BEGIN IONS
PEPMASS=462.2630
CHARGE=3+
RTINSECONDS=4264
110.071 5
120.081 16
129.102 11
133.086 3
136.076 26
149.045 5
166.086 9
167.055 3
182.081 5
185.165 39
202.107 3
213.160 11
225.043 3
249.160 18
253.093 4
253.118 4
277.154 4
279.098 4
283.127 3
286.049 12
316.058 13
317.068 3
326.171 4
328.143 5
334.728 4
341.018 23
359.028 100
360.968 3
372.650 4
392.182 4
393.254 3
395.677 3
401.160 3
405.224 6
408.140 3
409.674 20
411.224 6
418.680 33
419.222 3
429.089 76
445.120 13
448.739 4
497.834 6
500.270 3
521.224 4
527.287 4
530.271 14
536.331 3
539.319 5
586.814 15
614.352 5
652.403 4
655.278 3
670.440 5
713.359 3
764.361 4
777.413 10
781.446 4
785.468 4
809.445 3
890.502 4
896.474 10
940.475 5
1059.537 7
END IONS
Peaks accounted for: y2 at 283.127 | y3 at 411.224 | y4 at 539.319 | y5 at 652.403 | y6 at 781.446 | y7 at 896.474 | y7^2 at 448.739 | y8 at 1059.537 | y8^2 at 530.271 | y9^2 at 586.814 | b2 at 213.160 | a2 at 185.165 | int. LYD at 392.182 | int. YDE at 408.140 | int. LYDE at 521.224 | imm Y at 136.076
Top hit: LVLYDEIKKYT (high)
Mods: none
Elemental formula: C66H105N13O19
Calculated mass: 1383.7650 Da
Precursor error: +1.6 ppm
Taxon: Homo sapiens
Neutral mass: 1383.767 Da

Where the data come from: Source organism: Homo sapiens. Sample conditions: extract: HLA-I bound peptides (immunoprecipitation). No protease step here; the peptides were measured undigested. Instrument: Orbitrap Fusion Lumos; fragmentation: HCD.